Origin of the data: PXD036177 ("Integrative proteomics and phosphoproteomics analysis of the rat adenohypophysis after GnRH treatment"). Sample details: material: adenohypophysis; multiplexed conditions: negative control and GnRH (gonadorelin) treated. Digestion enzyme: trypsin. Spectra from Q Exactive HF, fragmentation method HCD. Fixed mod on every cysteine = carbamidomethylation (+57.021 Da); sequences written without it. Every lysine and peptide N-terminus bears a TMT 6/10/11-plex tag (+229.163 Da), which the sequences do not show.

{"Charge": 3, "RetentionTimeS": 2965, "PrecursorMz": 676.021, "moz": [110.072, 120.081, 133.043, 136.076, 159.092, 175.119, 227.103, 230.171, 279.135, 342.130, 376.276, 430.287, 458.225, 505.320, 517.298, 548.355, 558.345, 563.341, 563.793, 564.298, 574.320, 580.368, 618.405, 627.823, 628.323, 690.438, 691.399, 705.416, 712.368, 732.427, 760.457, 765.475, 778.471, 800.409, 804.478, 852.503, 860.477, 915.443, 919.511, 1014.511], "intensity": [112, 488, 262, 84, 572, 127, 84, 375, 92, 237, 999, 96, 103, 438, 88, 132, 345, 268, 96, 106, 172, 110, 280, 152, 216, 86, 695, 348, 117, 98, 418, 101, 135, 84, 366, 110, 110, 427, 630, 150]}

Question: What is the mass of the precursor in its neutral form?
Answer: Using (m/z − 1.00728) × 3, the mass is 2025.041 Da.

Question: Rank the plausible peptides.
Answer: TWGPEDVCSFLEK (confident)

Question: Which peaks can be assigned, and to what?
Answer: 120.081 -> imm F, 133.043 -> imm C(cam), 159.092 -> imm W, 230.171 -> whole tag, 342.130 -> internal-PED, 376.276 -> y1+, 505.320 -> y2+, 517.298 -> b2+, 574.320 -> b3+, 618.405 -> y3+, 765.475 -> y4+, 800.409 -> b5+, 852.503 -> y5+, 915.443 -> b6+, 1014.511 -> b7+

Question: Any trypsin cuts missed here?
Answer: None present.

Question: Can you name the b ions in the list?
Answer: b2, b3, b5, b6 and b7.

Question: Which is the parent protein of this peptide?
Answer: Deoxynucleoside triphosphate triphosphohydrolase SAMHD1 (Samhd1, D3Z898), residues 43 to 55; the same sequence is also encoded elsewhere (other genes: 1).